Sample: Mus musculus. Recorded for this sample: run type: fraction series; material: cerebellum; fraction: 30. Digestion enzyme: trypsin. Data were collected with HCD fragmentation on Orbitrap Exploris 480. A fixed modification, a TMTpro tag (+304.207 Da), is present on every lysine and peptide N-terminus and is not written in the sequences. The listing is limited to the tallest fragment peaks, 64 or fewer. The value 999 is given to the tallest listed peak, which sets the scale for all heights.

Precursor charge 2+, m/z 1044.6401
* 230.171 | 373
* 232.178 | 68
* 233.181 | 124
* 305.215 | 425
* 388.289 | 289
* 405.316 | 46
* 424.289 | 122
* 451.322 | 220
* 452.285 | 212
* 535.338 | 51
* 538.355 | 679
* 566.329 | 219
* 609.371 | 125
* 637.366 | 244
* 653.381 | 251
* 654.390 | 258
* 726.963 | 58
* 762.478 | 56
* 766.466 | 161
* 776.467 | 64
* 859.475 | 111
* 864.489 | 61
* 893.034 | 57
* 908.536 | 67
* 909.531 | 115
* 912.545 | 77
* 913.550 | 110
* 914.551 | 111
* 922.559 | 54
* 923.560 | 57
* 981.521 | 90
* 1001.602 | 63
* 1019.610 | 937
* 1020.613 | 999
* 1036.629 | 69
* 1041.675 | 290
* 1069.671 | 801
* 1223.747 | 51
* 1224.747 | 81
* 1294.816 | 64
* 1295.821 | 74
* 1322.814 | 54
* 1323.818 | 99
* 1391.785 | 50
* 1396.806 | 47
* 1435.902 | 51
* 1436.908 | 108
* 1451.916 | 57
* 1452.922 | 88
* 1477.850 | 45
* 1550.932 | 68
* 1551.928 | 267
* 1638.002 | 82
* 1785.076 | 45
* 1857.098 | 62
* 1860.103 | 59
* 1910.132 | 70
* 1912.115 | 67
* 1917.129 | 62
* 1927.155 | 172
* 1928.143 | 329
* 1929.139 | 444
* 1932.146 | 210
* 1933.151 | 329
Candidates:
#1 FNAKPGVIDSK, 99%
Theoretical neutral mass: 2087.2561 Da | Backbone bonds with an ion: 10 of 10 | Protein: Disks large homolog 2 (Dlg2, Q91XM9) | Species: Mus musculus | Stretches of unproven order: none
Fragment annotation:
* 230.171 | 373 unassigned
* 232.178 | 68 unassigned
* 233.181 | 124 unassigned
* 305.215 | 425 cleaved tag
* 388.289 | 289 unassigned
* 405.316 | 46 unassigned
* 424.289 | 122 a1
* 451.322 | 220 y1
* 452.285 | 212 b1
* 535.338 | 51 unassigned
* 538.355 | 679 y2
* 566.329 | 219 b2
* 609.371 | 125 a3
* 637.366 | 244 b3
* 653.381 | 251 y3
* 654.390 | 258 unassigned
* 726.963 | 58 unassigned
* 762.478 | 56 unassigned
* 766.466 | 161 y4
* 776.467 | 64 unassigned
* 859.475 | 111 unassigned
* 864.489 | 61 unassigned
* 893.034 | 57 unassigned
* 908.536 | 67 unassigned
* 909.531 | 115 unassigned
* 912.545 | 77 unassigned
* 913.550 | 110 unassigned
* 914.551 | 111 unassigned
* 922.559 | 54 y6
* 923.560 | 57 y6 isotope
* 981.521 | 90 unassigned
* 1001.602 | 63 y7-H2O
* 1019.610 | 937 y7
* 1020.613 | 999 y7 isotope
* 1036.629 | 69 unassigned
* 1041.675 | 290 a4
* 1069.671 | 801 b4
* 1223.747 | 51 b6
* 1224.747 | 81 unassigned
* 1294.816 | 64 a7
* 1295.821 | 74 a7 isotope
* 1322.814 | 54 b7
* 1323.818 | 99 unassigned
* 1391.785 | 50 unassigned
* 1396.806 | 47 unassigned
* 1435.902 | 51 b8
* 1436.908 | 108 unassigned
* 1451.916 | 57 y8
* 1452.922 | 88 y8 isotope
* 1477.850 | 45 unassigned
* 1550.932 | 68 b9
* 1551.928 | 267 unassigned
* 1638.002 | 82 unassigned
* 1785.076 | 45 unassigned
* 1857.098 | 62 unassigned
* 1860.103 | 59 unassigned
* 1910.132 | 70 unassigned
* 1912.115 | 67 unassigned
* 1917.129 | 62 unassigned
* 1927.155 | 172 unassigned
* 1928.143 | 329 unassigned
* 1929.139 | 444 unassigned
* 1932.146 | 210 unassigned
* 1933.151 | 329 unassigned